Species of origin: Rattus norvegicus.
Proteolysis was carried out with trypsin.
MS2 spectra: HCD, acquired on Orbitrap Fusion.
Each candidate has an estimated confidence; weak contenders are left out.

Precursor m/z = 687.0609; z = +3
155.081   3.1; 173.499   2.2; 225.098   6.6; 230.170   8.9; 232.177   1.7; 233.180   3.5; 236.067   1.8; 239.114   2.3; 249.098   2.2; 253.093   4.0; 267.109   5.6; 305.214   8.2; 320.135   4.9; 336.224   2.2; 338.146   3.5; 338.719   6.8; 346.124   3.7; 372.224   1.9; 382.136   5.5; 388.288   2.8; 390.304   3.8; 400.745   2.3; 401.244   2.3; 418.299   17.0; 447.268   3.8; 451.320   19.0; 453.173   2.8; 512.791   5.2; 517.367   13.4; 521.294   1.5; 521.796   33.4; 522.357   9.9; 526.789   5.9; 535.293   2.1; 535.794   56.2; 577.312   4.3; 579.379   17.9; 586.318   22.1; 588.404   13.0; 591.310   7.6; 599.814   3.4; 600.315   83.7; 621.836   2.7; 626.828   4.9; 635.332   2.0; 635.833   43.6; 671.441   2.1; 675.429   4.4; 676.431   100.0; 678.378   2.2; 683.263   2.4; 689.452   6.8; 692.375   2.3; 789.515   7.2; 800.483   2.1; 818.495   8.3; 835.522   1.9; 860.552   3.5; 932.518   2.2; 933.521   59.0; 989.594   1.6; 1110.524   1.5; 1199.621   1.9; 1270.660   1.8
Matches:
* (tmtpro)-IVATEDHEALPGAK(tmtpro): very strong, 99%
Elemental formula: C79[13C]14H153N19[15N]4O28 | Monoisotopic mass: 2058.1607 Da | Backbone bonds with an ion: 13 of 13 | Protein match: N-acetylaspartate synthetase (Nat8l, D3ZVU9) | Neutral mass: 2058.161 Da | Stretches of unproven order: none
Annotated peaks: 155.081 (internal PG) | 225.098 (internal DH-CO) | 239.114 (internal HE-CO) | 249.098 (internal HE-H2O) | 253.093 (internal DH) | 267.109 (internal HE) | 305.214 (intact tag) | 320.135 (internal HEA-H2O) | 338.146 (internal HEA) | 338.719 (y4++) | 346.124 (internal TED) | 382.136 (internal EDH) | 390.304 (a1) | 418.299 (b1) | 451.320 (y1) | 453.173 (internal DHEA) | 517.367 (b2) | 522.357 (y2) | 526.789 (b7-H2O++) | 535.794 (b7++) | 579.379 (y3) | 588.404 (b3) | 591.310 (b8-H2O++) | 600.315 (b8++) | 626.828 (b9-H2O++) | 635.833 (b9++) | 671.441 (b4-H2O) | 676.431 (y4) | 689.452 (b4) | 692.375 (b10++) | 789.515 (y5) | 800.483 (b5-H2O) | 818.495 (b5) | 860.552 (y6) | 933.521 (b6) | 989.594 (y7) | 1199.621 (b8) | 1270.660 (b9)